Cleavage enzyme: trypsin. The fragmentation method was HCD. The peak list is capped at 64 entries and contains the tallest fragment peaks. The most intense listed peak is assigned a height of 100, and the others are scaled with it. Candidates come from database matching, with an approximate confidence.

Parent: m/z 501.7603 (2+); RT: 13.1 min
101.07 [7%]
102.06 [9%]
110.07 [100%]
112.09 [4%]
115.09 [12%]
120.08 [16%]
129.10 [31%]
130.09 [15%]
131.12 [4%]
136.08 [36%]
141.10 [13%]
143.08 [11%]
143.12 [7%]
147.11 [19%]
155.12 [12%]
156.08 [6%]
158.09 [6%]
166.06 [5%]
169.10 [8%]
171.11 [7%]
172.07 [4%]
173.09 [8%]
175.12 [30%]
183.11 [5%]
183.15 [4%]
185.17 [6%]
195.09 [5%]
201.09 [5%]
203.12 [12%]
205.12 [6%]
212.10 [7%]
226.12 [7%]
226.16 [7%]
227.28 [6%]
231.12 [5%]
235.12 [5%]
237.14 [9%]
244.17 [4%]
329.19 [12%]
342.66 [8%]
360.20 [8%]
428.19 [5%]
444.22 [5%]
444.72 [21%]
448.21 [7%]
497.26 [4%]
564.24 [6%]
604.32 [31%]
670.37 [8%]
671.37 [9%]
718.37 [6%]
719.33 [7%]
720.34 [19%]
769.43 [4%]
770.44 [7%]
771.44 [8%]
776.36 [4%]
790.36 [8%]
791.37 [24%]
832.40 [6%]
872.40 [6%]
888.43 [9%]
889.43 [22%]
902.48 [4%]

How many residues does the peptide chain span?
The peptide is 9 residues long.

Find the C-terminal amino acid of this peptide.
Arginine, symbol R.

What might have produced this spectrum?
IGNNPNAFR, probability 99%

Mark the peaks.
112.09 is R-NH3 immonium, 120.08 is F immonium, 143.12 is a2, 158.09 is y1-NH3, 171.11 is b2, 175.12 is y1, 604.32 is y5, 718.37 is y6, 832.40 is y7, 872.40 is y8-NH3, 889.43 is y8

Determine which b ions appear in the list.
b2.

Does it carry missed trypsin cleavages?
No site was missed.

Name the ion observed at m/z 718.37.
That's y6 at m/z 718.37, in other words the last 6 residues (NPNAFR), charge 1+.